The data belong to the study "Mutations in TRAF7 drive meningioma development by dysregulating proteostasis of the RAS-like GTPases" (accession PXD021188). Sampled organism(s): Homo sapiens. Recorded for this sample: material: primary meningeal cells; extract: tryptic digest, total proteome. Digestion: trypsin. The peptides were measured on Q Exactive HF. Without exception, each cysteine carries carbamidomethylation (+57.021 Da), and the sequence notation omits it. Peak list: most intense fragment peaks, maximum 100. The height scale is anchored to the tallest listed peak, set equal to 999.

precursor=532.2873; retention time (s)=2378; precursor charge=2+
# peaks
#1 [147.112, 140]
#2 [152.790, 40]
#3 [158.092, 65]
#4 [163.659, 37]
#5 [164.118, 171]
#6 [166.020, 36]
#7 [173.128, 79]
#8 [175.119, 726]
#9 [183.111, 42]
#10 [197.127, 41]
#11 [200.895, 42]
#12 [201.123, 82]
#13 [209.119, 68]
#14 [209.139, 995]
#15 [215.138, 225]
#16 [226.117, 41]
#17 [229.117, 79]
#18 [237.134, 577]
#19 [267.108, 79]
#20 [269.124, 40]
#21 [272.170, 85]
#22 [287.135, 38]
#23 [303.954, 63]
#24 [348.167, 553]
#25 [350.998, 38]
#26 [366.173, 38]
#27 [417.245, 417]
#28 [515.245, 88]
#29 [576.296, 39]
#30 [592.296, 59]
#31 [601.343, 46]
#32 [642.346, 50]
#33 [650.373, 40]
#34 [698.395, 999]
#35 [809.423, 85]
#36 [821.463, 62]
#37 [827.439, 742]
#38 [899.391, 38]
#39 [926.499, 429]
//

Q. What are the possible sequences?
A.
#1 HVEPGNAAIR, very high, 99%

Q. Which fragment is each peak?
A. 158.092 y1-NH3; 175.119 y1; 201.123 internal-VE-CO; 209.139 a2; 229.117 internal-VE; 237.134 b2; 269.124 internal-PGN; 348.167 b3-H2O; 366.173 b3; 601.343 y6; 698.395 y7; 809.423 y8-H2O; 827.439 y8; 926.499 y9

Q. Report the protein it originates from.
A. Hydroxyacylglutathione hydrolase, mitochondrial (HAGH, Q16775), residues 233 to 242.